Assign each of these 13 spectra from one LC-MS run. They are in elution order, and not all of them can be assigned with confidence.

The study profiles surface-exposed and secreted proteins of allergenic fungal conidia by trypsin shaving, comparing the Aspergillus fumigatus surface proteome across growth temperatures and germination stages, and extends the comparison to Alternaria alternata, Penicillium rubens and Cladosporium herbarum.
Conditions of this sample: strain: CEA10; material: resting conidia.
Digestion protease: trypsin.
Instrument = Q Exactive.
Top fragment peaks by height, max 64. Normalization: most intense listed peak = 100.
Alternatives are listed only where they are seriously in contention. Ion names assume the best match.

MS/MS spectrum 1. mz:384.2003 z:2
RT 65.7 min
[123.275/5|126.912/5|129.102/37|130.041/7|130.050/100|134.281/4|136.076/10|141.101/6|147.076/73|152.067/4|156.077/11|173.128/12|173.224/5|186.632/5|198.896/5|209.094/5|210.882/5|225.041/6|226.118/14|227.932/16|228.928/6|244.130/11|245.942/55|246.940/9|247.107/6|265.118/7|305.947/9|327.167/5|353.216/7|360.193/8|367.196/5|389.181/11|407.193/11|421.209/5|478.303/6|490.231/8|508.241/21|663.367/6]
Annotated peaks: no ion series assigned
Sequence: not identified

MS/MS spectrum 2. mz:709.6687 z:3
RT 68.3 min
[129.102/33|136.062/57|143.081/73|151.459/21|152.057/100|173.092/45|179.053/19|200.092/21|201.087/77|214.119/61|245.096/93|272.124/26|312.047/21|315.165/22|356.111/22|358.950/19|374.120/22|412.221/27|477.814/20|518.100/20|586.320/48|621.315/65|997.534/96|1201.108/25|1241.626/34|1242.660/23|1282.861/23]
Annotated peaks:
586.320	y6
997.534	y10
1241.626	y12 +PM[+15.9949]
621.315	y12++
143.081	b2 +AA
214.119	b3 +A
129.102	y1-H2O
272.124	int AAE
315.165	int DAK
356.111	int EED-H2O
374.120	int EED
412.221	int PDAK
Sequence: AAAEAEEDVPM[+15.9949]PDAKPAAAEK
Match confidence: 90%

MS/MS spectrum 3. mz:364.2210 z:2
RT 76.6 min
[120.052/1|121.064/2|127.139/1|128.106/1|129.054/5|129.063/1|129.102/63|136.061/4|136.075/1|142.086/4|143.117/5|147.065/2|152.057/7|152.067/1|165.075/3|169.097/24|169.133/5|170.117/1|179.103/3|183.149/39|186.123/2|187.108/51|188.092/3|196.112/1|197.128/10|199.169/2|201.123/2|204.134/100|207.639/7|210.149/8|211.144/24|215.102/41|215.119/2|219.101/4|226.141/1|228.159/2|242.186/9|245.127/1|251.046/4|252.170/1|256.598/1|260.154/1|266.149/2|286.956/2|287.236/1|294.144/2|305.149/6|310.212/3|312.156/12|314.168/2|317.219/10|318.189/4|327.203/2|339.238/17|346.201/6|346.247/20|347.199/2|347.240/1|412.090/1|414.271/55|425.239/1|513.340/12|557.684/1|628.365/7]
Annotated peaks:
204.134	y2 +GK
513.340	y5 +IPV
628.365	y6 +D
215.102	b2 +VD
425.239	b4 +IP
129.102	y1-H2O
186.123	y2-H2O
187.108	a2
310.212	int IPV
Sequence: VDIPVGK
Match confidence: 40%

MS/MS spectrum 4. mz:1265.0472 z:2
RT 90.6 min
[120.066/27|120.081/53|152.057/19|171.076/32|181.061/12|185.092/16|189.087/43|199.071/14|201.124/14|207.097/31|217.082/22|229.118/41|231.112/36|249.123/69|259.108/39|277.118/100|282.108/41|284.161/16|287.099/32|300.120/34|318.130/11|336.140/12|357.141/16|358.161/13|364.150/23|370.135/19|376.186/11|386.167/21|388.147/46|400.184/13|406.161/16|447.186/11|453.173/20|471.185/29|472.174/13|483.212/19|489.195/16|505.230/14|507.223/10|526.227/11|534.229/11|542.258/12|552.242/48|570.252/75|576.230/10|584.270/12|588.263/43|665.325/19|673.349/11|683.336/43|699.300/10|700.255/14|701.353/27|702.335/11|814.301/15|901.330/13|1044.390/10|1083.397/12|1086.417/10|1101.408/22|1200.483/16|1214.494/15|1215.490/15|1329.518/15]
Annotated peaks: no ion series assigned
Sequence: no peptide assigned

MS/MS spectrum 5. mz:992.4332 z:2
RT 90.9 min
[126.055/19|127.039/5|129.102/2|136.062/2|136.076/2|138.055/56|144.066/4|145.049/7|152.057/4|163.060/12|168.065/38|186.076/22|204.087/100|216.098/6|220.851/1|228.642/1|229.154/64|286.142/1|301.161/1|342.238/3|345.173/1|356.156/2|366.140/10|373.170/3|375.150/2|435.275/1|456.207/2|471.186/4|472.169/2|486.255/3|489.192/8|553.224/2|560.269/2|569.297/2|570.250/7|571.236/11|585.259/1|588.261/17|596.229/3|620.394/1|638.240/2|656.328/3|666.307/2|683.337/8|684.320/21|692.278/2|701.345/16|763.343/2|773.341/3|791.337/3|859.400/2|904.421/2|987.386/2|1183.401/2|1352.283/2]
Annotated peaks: no ion series assigned
Sequence: none found

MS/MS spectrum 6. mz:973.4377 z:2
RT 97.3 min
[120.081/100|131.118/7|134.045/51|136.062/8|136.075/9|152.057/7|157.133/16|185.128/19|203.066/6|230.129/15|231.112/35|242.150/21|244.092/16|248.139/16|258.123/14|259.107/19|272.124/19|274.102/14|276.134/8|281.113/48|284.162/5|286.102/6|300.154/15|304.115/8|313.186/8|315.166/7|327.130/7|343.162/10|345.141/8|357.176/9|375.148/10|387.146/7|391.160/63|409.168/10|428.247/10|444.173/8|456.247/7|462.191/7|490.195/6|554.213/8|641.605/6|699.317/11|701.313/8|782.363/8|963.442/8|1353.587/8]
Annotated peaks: no ion series assigned
Sequence: no peptide assigned

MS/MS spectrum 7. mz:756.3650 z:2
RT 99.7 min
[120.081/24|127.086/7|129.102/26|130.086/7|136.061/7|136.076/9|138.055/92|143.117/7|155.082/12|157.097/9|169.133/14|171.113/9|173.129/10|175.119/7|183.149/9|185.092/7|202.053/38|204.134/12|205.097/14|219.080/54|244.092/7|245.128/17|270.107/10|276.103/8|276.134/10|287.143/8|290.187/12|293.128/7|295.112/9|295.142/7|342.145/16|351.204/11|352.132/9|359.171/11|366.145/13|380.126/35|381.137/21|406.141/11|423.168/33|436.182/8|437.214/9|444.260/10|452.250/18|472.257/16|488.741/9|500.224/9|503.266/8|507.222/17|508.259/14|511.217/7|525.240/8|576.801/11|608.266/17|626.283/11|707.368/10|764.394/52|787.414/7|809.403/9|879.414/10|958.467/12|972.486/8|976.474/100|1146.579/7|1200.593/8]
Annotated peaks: no ion series assigned
Sequence: no reliable match

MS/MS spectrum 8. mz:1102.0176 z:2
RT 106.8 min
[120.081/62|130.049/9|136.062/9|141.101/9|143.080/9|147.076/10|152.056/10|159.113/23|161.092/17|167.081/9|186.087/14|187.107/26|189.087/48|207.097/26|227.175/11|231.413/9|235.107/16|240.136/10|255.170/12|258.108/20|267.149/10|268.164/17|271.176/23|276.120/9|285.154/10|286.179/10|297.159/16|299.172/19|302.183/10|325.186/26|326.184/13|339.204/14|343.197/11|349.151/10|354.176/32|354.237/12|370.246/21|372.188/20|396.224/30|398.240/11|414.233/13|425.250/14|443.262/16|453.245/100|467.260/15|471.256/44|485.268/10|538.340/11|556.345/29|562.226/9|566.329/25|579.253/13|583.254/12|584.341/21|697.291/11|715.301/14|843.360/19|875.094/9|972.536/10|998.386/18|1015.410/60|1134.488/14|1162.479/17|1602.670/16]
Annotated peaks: no ion series assigned
Sequence: unknown

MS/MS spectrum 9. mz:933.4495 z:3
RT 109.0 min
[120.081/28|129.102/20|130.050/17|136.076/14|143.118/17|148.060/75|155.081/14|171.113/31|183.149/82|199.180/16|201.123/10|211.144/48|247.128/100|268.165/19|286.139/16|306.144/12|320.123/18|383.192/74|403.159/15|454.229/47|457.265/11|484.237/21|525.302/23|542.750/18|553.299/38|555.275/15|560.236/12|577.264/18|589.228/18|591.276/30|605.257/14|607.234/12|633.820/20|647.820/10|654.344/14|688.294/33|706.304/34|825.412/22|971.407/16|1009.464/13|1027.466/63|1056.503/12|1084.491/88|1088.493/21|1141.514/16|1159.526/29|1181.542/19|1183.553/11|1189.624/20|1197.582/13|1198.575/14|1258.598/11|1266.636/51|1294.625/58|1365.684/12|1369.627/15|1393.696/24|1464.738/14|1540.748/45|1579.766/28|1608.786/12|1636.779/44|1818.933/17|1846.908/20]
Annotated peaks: no ion series assigned
Sequence: unassigned

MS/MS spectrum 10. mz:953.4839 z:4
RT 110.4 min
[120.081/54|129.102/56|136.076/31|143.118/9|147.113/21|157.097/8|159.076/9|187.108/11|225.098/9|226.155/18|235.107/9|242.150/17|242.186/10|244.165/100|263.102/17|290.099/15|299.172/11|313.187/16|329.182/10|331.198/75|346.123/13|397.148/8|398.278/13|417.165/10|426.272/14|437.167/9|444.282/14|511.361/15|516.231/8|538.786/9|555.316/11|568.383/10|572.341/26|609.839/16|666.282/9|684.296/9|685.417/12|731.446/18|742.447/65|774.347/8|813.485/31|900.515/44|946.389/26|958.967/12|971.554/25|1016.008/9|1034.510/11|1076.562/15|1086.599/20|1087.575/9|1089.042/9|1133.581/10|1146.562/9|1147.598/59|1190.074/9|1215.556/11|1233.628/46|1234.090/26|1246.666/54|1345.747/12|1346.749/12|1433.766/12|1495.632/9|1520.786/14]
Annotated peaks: no ion series assigned
Sequence: unknown

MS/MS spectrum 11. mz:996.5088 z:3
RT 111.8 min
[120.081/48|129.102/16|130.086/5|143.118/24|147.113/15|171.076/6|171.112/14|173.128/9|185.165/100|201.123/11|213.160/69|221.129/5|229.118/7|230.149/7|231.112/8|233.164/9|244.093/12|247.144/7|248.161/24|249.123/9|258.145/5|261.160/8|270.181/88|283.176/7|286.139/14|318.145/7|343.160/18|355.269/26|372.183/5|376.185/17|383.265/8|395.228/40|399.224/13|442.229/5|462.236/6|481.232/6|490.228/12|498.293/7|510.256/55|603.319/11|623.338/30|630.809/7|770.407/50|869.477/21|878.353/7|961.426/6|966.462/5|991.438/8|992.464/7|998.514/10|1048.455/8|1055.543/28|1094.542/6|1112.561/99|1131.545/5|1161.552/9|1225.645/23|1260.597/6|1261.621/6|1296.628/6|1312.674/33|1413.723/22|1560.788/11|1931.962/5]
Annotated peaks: no ion series assigned
Sequence: unassigned

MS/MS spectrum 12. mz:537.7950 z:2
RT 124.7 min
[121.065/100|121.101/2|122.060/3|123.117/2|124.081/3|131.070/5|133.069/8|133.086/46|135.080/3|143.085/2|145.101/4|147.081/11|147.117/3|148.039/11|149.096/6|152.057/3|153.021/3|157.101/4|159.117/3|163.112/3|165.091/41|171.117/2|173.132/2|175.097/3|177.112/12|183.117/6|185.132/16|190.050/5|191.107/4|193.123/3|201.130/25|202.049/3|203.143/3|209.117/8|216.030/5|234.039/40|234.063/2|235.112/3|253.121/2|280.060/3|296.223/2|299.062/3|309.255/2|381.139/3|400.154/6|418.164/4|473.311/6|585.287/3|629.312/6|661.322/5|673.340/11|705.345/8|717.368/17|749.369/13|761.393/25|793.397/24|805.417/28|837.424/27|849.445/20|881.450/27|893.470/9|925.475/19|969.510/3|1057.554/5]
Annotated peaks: no ion series assigned
Sequence: not identified

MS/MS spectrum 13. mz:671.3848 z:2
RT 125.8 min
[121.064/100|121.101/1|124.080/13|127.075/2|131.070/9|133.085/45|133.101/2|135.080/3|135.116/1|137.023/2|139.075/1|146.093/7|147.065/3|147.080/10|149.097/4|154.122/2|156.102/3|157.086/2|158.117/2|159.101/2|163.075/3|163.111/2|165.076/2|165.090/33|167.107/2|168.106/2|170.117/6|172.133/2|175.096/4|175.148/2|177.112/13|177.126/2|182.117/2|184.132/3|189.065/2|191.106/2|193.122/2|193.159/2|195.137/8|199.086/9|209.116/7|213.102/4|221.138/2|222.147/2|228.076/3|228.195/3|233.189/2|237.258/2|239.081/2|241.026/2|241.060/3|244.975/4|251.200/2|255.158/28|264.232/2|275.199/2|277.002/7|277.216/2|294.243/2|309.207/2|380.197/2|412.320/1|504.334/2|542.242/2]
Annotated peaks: no ion series assigned
Sequence: not identified